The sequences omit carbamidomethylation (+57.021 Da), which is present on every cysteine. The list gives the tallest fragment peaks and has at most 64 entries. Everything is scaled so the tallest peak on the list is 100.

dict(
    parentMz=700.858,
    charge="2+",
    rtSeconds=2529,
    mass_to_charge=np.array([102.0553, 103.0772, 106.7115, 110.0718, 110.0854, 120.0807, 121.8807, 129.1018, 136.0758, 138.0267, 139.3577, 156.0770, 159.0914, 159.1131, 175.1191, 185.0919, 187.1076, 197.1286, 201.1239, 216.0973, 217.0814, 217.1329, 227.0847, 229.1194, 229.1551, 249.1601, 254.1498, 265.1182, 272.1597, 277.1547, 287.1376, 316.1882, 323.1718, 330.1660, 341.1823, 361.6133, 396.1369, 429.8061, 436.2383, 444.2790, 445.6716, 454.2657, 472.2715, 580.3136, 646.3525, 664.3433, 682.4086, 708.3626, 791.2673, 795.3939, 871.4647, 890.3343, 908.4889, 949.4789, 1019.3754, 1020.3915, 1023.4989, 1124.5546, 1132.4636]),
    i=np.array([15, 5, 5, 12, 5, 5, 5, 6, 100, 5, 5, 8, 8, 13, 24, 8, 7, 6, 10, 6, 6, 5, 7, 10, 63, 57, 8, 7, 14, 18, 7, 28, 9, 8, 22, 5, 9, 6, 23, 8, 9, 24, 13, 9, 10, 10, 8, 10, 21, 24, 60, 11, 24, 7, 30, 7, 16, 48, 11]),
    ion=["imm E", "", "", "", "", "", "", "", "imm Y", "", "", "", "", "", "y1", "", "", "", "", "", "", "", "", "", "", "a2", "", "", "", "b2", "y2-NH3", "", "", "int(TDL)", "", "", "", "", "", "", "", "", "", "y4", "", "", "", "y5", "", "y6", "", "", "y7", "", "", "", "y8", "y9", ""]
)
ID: LYTDLSQIYER 99%
Modifications: none; Elemental formula: C63H97N15O21; Monoisotopic mass: 1399.6983 Da; Share of listed intensity explained: 39%; Bonds covered: 7 of 10; Measured neutral mass: 1399.701 Da; Cleavage: one end was not made by the enzyme

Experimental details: The enzyme used for digestion was trypsin. Fragmentation by HCD; spectra measured on Q Exactive HF.